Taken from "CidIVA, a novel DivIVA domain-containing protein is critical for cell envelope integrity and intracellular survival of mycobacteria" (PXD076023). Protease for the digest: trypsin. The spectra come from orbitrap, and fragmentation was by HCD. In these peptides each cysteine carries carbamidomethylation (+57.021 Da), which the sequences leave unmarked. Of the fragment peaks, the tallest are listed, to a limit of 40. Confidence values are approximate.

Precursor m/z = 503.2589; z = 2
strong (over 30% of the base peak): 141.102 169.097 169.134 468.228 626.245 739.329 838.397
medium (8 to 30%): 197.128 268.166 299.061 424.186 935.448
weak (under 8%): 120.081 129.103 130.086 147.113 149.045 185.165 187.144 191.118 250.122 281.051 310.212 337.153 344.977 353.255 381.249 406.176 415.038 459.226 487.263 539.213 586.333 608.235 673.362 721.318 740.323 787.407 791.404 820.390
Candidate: AFNSVGGTPR, probability 0.90
Calculated monoisotopic mass: 1004.5039 Da
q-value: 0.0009
Neutral mass: 1004.503 Da
Order taken from the database: A1-F2, G6-R10
Identified fragments: 487.26 (y5+), 586.33 (y6+), 673.36 (y7+), 787.41 (y8+), 459.23 (y9-NH3++), 191.12 (a2+), 120.08 (immonium F)